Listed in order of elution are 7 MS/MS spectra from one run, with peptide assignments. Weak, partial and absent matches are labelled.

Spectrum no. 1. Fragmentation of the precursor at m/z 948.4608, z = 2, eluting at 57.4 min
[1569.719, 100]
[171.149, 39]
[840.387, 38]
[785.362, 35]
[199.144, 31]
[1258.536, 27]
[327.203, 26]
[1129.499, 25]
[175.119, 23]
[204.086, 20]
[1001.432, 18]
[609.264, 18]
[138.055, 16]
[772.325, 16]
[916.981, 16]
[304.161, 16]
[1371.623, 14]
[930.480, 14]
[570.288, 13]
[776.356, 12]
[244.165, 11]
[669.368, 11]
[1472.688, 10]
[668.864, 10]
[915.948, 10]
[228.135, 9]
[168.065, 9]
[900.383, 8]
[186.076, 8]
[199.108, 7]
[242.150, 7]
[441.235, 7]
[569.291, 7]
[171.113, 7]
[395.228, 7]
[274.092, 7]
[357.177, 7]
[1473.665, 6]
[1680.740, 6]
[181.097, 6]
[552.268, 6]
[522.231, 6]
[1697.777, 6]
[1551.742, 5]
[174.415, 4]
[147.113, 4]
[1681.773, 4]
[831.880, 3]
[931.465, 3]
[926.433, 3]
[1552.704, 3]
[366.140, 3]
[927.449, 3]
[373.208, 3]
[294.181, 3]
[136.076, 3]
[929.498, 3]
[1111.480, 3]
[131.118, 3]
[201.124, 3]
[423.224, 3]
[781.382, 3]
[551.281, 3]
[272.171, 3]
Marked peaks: 1569.72 y12, 171.15 a2, 840.39 y13-H2O²⁺, 785.36 y12²⁺, 199.14 b2, 1258.54 y9, 327.20 b3, 1129.50 y8, 175.12 y1, 1001.43 y7, 609.26 y4, 772.33 y5, 304.16 y2, 1371.62 y10, 776.36 y12-H2O²⁺, 228.14 VQ internal, 900.38 y6, 199.11 PT internal, 441.24 PTLE internal, 569.29 PTLEQ internal, 171.11 PT-CO internal, 1680.74 y13-NH3, 181.10 PT-H2O internal, 522.23 y3, 1697.78 y13, 1552.70 y12-NH3, 136.08 Y immonium, 1111.48 y8-H2O
First choice: VVQPTLEQTQYSW[Dioxidation]ER
Confidence in the match: good

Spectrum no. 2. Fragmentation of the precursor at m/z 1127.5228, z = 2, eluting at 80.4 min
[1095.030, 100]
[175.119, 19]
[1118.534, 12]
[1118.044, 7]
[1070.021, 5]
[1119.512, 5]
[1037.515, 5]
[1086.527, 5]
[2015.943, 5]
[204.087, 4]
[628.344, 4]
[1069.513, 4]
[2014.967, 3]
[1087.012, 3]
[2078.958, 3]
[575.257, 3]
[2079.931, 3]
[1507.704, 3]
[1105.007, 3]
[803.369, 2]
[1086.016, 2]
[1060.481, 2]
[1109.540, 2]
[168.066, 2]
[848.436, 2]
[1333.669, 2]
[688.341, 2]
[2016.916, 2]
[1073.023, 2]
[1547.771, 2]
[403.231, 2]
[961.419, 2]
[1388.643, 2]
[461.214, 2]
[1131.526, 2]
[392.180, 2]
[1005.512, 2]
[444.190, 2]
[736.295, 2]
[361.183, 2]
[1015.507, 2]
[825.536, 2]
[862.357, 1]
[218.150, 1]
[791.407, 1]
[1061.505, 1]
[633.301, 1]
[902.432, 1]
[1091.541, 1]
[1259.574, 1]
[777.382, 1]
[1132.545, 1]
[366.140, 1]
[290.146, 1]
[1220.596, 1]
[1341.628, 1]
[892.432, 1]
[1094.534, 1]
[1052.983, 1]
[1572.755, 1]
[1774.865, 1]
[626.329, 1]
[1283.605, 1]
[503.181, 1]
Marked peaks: 1507.70 b13, 1060.48 y10, 961.42 y9, 1388.64 y13, 1131.53 y11, 736.30 b6-NH3, 862.36 y8, 218.15 y2, 1259.57 y12, 1572.76 y15
First choice: QFYDQALQ[Deamidated]QAVVDDDANNAK
Confidence in the match: fair
Next best: QFYDQALQQ[Deamidated]AVVDDDANNAK (speculative)

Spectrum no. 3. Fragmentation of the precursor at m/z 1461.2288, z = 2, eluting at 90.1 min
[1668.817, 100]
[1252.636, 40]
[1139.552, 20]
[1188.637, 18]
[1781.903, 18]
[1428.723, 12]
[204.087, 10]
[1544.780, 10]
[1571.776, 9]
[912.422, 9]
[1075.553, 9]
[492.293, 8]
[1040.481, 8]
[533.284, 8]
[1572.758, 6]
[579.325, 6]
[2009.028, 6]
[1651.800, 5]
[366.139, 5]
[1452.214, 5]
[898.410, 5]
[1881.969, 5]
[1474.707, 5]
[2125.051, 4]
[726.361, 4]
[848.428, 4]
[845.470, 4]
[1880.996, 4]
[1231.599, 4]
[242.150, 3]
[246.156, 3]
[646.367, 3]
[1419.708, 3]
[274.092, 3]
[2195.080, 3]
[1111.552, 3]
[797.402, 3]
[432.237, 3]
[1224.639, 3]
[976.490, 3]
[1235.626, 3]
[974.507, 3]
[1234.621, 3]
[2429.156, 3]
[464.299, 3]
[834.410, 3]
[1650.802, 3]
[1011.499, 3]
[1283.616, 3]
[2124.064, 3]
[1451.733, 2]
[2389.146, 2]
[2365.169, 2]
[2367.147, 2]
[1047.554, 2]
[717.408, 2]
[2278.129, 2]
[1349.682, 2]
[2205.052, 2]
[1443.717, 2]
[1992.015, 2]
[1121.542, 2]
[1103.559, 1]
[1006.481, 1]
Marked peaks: 1668.82 y14, 1252.64 b11, 1139.55 b10, 1188.64 b11-CH4SO, 1781.90 y15, 1428.72 b13-H2O, 1571.78 y13, 912.42 b8, 1075.55 b10-CH4SO, 492.29 b4, 1040.48 b9, 533.28 y4, 579.33 b5, 2009.03 y17, 1651.80 y14-NH3, 1452.21 precursor-NH3²⁺, 1474.71 y12, 2125.05 y18 13C, 726.36 b6, 848.43 b8-CH4SO, 845.47 y7, 1231.60 y10, 242.15 b2, 246.16 y2, 646.37 y5, 2195.08 y19, 1111.55 a10, 797.40 b7, 432.24 y3, 1224.64 a11, 976.49 b9-CH4SO, 1235.63 b11-H2O 13C, 974.51 y8, 1234.62 b11-H2O, 2429.16 y21, 464.30 a4, 1650.80 y14-H2O, 1283.62 y22²⁺, 2124.06 y18, 1451.73 precursor-H2O²⁺, 2365.17 y21-CH4SO, 717.41 y6, 2278.13 y20-CH4SO, 1349.68 b12, 1992.02 y17-NH3, 1121.54 b10-H2O, 1103.56 y9
First choice: LQIHSM[Oxidation]ADQVLPPGWQEEQAITWAR with an M+1 precursor
Confidence in the match: firm

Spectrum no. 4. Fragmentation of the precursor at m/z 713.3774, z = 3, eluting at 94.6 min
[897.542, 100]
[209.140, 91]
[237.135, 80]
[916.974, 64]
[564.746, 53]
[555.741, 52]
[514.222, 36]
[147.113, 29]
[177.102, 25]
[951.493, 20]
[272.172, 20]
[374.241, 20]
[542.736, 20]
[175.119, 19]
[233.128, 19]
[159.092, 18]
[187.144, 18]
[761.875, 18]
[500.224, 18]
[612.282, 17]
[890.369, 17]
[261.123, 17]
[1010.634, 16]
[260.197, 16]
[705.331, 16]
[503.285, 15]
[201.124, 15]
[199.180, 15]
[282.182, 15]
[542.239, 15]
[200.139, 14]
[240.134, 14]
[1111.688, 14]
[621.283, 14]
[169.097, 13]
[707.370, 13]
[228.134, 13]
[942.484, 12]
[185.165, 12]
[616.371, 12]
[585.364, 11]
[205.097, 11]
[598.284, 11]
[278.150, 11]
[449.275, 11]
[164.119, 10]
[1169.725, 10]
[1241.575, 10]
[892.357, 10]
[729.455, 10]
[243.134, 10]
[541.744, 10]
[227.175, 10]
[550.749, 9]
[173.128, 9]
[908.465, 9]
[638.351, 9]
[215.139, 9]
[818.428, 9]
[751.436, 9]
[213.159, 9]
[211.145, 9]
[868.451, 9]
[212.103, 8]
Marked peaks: 897.54 y8, 209.14 a2, 237.14 b2, 564.75 b10²⁺, 555.74 b10-H2O²⁺, 514.22 b9²⁺, 147.11 y1, 951.49 y17²⁺, 374.24 y3, 159.09 W immonium, 187.14 TL-CO internal, 761.88 b14²⁺, 612.28 b11-H2O²⁺, 890.37 b8, 1010.63 y9, 260.20 y2, 705.33 b13²⁺, 503.29 y4, 199.18 LL-CO internal, 282.18 LPA internal, 200.14 NL-CO internal, 1111.69 y10, 621.28 b11²⁺, 169.10 PA internal, 707.37 precursor-H2O³⁺, 228.13 NL internal, 942.48 y17-H2O²⁺, 616.37 y5, 449.28 y8²⁺, 1241.58 b11, 729.46 y6, 243.13 LE internal, 227.18 LL internal, 638.35 PALLEN internal, 215.14 TL internal, 818.43 b15²⁺, 211.15 LP internal
First choice: HVFW[Dioxidation]GSGSHTLPALLENLK
Confidence in the match: fair

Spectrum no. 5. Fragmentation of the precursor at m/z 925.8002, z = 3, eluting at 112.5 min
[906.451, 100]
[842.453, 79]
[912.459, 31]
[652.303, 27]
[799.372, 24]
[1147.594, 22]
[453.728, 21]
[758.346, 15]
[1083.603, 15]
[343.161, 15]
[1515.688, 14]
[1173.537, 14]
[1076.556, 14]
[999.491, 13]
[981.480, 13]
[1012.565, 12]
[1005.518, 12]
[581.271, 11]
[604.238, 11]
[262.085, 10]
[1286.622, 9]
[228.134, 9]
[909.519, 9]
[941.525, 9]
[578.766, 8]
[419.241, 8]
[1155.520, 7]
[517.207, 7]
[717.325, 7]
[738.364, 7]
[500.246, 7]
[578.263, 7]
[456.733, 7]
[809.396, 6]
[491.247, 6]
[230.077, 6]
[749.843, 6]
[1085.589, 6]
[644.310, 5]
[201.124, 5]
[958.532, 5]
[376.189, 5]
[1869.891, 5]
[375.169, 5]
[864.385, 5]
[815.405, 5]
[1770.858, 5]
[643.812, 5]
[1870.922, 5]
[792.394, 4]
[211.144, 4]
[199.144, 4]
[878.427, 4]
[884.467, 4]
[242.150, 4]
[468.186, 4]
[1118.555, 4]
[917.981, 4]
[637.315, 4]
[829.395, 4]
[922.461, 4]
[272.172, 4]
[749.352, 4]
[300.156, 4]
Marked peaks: no ion series assigned
First choice: unknown

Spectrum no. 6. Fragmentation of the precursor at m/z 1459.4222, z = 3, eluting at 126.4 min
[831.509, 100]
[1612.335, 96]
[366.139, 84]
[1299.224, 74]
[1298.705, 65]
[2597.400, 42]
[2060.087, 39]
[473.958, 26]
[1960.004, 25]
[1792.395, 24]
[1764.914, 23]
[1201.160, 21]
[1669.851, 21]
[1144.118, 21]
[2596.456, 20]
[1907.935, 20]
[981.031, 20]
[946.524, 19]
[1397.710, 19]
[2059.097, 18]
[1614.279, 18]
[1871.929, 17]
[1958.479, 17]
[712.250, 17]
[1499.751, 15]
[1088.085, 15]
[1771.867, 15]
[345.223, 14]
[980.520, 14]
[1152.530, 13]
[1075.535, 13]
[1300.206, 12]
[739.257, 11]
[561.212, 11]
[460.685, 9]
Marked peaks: 831.51 y7, 1612.34 y28²⁺, 1298.71 y23²⁺, 2060.09 y18 13C, 1960.00 y17, 1792.40 y32²⁺, 1669.85 y29²⁺, 1144.12 y20²⁺, 2596.46 y23, 1907.94 y34²⁺, 946.52 y8, 2059.10 y18, 1958.48 y35²⁺, 345.22 y3, 980.52 y17²⁺
First choice: LALYTAC[Carbamidomethyl]GGMN[Deamidated]PQEC[Carbamidomethyl]LPVILDVGTENEELLKDPLYIGLR
Confidence in the match: fair
Next best: LALYTAC[Carbamidomethyl]GGMNPQEC[Carbamidomethyl]LPVILDVGTENEELLKDPLYIGLR with an M+1 precursor (speculative)

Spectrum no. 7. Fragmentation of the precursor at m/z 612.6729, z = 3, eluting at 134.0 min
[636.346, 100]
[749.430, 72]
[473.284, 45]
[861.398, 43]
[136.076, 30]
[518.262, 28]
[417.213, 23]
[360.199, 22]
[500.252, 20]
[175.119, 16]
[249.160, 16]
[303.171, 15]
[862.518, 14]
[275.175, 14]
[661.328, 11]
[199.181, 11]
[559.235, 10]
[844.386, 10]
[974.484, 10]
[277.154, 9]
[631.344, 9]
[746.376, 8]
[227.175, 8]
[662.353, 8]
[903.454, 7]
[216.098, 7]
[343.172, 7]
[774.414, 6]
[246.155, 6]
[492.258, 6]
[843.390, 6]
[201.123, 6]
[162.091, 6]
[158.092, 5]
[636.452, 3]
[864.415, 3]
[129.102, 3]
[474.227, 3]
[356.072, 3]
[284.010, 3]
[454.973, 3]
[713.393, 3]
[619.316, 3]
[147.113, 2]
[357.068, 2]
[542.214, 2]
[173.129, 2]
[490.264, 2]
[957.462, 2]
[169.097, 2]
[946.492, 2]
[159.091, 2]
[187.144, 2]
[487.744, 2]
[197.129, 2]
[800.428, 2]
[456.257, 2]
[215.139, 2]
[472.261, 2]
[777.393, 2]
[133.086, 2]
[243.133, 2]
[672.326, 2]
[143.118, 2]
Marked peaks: 636.35 y5, 749.43 y6, 473.28 y4, 861.40 b7, 136.08 Y immonium, 518.26 b4, 417.21 b3, 360.20 y3, 500.25 b4-H2O, 175.12 y1, 249.16 LY-CO internal, 303.17 b2, 862.52 y7, 275.18 a2, 199.18 LL-CO internal, 974.48 b8, 277.15 LY internal, 631.34 b5, 746.38 b6, 227.18 LL internal, 216.10 NT internal, 343.17 y3-NH3, 246.16 y2, 843.39 b7-H2O, 158.09 y1-NH3, 619.32 y5-NH3, 490.26 a4, 957.46 b8-NH3, 946.49 a8, 187.14 TL-CO internal, 197.13 TL-H2O internal, 456.26 y4-NH3, 215.14 TL internal
First choice: [Delta:H(2)C(2)]-LYNTLDDLLLYINAR
Confidence in the match: good

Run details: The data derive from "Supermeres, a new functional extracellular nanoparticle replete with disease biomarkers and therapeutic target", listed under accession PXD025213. Sampled organism(s): Homo sapiens. Ultracentrifugation and iodixanol gradient isolation, RIPA lysis, SDS-PAGE gel run-in, in-gel trypsin digestion, C18 nanoLC 180 min gradient, Q Exactive Plus data-dependent MS/MS. The sample was digested using trypsin. MS2 spectra: HCD, acquired on Q Exactive Plus.